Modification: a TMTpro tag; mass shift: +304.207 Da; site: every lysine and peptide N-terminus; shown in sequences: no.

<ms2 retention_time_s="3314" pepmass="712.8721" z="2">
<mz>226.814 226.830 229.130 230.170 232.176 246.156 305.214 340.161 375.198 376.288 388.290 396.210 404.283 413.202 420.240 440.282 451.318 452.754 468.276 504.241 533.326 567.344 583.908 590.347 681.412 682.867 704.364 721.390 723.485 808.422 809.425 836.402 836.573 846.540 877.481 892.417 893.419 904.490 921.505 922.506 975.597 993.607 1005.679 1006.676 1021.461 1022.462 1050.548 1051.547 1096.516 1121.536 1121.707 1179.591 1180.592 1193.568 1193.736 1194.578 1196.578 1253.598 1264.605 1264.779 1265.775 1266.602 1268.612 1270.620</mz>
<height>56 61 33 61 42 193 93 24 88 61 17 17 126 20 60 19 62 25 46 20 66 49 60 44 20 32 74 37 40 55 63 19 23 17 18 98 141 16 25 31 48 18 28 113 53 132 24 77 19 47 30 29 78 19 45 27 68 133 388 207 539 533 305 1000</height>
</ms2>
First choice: VEGMSLEEAR (prob. 0.99)
PTMs: only the fixed ones
Elemental formula: C53[13C]7H102N14[15N]2O21S
Calculated mass: 1423.7302 Da
Matched intensity: 19%
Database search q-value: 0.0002
Matched peaks:
246.16,y2
404.28,b1
892.42,y8
305.21,intact tag
375.20,y3
704.36,y6
533.33,b2
376.29,a1
808.42,b5
1021.46,y9
590.35,b3
721.39,b4
229.13,y2-NH3
1179.59,b8
921.51,b6
1050.55,b7
504.24,y4

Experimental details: The sample was digested using trypsin. Tandem mass spectra were obtained on Orbitrap Fusion Lumos.